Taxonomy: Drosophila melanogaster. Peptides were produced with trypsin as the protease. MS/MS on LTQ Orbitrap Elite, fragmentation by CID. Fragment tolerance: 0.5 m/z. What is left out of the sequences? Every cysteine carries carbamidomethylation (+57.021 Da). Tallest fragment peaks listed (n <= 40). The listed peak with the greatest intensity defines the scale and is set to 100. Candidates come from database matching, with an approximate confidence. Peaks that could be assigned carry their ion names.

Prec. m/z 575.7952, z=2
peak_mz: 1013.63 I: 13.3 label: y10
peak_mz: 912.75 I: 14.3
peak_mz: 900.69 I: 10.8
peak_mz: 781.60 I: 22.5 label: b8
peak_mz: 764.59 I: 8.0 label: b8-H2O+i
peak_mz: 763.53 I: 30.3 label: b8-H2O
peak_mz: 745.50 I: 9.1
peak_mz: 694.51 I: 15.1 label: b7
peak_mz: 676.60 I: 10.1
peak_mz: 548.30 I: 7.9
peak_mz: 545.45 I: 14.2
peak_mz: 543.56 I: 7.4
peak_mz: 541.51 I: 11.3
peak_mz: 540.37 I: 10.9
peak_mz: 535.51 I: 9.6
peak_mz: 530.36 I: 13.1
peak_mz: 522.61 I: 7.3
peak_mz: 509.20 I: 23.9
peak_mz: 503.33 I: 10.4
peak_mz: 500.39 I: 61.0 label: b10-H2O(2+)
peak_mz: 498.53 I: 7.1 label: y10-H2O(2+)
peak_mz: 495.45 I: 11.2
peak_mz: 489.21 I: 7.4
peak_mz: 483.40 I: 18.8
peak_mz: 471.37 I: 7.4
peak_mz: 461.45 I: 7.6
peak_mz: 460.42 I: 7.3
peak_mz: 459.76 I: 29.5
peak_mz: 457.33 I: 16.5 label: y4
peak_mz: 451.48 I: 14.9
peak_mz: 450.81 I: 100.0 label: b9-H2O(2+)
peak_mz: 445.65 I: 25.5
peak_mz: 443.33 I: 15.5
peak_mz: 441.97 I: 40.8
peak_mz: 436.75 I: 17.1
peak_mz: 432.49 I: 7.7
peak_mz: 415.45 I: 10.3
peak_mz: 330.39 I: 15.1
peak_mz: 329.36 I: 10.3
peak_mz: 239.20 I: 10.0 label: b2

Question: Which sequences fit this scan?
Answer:
1. HTATGIISHVD (99%)

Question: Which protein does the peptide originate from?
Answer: Period circadian protein (per, P07663), residues 395 to 405.

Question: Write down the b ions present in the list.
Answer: b2, b7 and b8.